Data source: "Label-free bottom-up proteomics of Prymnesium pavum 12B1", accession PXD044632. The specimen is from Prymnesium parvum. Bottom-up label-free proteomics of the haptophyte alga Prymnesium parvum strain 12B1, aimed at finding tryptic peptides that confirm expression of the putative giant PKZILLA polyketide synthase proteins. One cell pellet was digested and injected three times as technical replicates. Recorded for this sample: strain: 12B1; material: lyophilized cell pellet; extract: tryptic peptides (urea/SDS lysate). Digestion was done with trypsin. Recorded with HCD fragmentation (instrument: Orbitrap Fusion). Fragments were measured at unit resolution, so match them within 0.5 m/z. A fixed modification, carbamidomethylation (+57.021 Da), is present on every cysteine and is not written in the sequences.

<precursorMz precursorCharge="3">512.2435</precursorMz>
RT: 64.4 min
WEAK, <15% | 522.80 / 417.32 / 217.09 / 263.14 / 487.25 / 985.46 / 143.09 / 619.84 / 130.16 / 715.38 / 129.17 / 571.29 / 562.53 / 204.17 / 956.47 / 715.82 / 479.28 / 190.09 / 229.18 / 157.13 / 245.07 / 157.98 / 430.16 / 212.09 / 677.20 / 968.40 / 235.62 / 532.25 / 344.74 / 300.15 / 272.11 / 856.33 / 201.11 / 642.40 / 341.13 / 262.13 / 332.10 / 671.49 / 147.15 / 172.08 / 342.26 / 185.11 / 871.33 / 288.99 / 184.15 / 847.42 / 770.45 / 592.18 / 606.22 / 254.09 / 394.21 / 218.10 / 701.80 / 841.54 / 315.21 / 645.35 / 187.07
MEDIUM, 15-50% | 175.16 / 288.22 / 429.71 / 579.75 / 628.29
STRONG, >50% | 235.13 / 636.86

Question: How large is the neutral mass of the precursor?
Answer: Multiplying (m/z − 1.00728) by 3 gives a neutral mass of 1533.709 Da.

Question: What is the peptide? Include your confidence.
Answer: DFNNADAVRDELR (confident, 99%)

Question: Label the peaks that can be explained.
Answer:
235.13  a2
636.86  y11^2+
175.16  y1
288.22  y2
429.71  y7^2+
579.75  y10^2+
628.29  y11-NH3^2+ or y11-H2O^2+
522.80  y9^2+
417.32  y3
263.14  b2
487.25  y8^2+
985.46  b9-H2O
157.13  y1-H2O
677.20  b6
532.25  y4
847.42  b8
394.21  y6^2+

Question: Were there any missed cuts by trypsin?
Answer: n = 1; after R9.

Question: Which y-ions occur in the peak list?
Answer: y1, y2, y3, y4, y6, y7, y8, y9, y10 and y11.